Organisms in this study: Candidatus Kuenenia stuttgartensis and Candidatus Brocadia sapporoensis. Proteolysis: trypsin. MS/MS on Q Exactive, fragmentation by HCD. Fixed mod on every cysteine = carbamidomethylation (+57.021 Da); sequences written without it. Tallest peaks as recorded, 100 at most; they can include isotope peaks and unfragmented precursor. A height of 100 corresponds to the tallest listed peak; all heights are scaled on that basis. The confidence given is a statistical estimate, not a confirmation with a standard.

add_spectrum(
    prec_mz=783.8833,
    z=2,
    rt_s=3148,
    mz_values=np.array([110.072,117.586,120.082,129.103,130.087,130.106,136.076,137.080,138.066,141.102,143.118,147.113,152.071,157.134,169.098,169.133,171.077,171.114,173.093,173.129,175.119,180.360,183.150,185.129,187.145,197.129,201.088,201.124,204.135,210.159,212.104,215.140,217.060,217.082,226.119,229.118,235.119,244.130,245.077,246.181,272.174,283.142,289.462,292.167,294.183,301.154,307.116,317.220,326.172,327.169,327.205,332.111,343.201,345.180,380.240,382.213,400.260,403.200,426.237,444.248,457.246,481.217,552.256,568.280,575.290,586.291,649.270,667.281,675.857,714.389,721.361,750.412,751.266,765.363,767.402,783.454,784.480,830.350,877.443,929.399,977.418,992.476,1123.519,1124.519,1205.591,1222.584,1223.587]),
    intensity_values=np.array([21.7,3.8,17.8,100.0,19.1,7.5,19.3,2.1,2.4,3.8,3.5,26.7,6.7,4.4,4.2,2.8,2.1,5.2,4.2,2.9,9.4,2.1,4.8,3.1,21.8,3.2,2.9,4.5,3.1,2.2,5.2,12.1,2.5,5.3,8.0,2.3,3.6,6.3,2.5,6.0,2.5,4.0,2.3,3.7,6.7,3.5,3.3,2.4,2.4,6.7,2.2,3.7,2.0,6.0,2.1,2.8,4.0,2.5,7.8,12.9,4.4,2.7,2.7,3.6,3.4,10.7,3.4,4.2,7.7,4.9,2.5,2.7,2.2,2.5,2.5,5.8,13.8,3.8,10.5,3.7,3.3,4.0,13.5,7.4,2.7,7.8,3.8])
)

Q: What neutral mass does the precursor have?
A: Take the m/z, subtract 1.00728, multiply what remains by 2, and you get 1565.752 Da.

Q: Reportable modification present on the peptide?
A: No modifications to list.

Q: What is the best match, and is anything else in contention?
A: TDKVMDYKEYFK (99%)

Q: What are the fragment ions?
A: 129.10 [y(1)-H2O]; 147.11 [y(1)]; 136.08 [imm. Y]; 130.09 [y(1)-NH3]; 120.08 [imm. F]; 1123.52 [y(8)]; 444.25 [b(4)]; 586.29 [y(4)]; 877.44 [y(6)]; 426.24 [b(4)-H2O]; 1222.58 [y(9)]; 130.11 [y(1)-H2O 13C]; 1124.52 [y(8) 13C]; 294.18 [y(2)]; 327.17 [b(3)-H2O]; 345.18 [b(3)]; 217.08 [b(2)]; 714.39 [y(5)]; 457.25 [y(3)]; 992.48 [y(7)]; 1223.59 [y(9) 13C]; 568.28 [y(4)-H2O]; 575.29 [b(5)]; 137.08 [imm. Y 13C]; 343.20 [internal DKV]

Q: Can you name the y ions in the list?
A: y1, y2, y3, y4, y5, y6, y7, y8 and y9.